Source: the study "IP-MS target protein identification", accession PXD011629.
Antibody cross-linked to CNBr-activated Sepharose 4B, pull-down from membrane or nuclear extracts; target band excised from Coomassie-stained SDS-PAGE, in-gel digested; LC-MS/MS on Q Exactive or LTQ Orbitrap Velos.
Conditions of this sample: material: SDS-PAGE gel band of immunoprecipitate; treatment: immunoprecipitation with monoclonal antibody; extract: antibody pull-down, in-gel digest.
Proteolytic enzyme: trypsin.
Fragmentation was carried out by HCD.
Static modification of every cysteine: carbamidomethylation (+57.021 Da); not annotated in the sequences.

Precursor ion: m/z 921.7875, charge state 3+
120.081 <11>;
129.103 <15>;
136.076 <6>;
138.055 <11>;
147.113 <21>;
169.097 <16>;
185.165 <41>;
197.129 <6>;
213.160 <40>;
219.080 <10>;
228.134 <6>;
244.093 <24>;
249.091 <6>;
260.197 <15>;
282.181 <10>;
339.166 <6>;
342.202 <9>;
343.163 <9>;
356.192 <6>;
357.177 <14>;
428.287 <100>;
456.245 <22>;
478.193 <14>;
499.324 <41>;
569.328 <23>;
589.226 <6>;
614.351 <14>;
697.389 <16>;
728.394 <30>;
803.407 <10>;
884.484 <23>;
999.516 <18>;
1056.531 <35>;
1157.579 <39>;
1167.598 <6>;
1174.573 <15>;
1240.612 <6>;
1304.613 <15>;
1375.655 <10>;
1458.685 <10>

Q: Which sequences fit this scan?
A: IVENLQSFNEITAM(+15.99)TGDGVNDAPALK 99%

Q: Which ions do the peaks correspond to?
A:
120.081	imm. F
129.103	y(1)-H2O
147.113	y(1)
169.097	int. AP
185.165	a(2)
213.160	b(2)
219.080	int. AM(+15.99)
228.134	int. NL
244.093	int. EN
249.091	int. M(+15.99)T
260.197	y(2)
282.181	int. PAL
339.166	int. ENL-H2O
342.202	b(3)
343.163	int. VEN
356.192	int. NLQ
357.177	int. ENL
428.287	y(4)
456.245	b(4)
478.193	int. SFNE
499.324	y(5)
569.328	b(5)
614.351	y(6)
697.389	b(6)
728.394	y(7)
884.484	y(9)
999.516	y(10)
1056.531	y(11)
1157.579	y(12)
1174.573	b(10)
1240.612	y(13)-CH4SO
1304.613	y(13)
1375.655	y(14)
1458.685	y(15)-H2O

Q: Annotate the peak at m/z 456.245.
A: m/z 456.245 = b(4); the first 4 residues (IVEN), charge 1+.

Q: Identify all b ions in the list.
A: b2, b3, b4, b5, b6 and b10.

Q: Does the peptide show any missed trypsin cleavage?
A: Count: 0.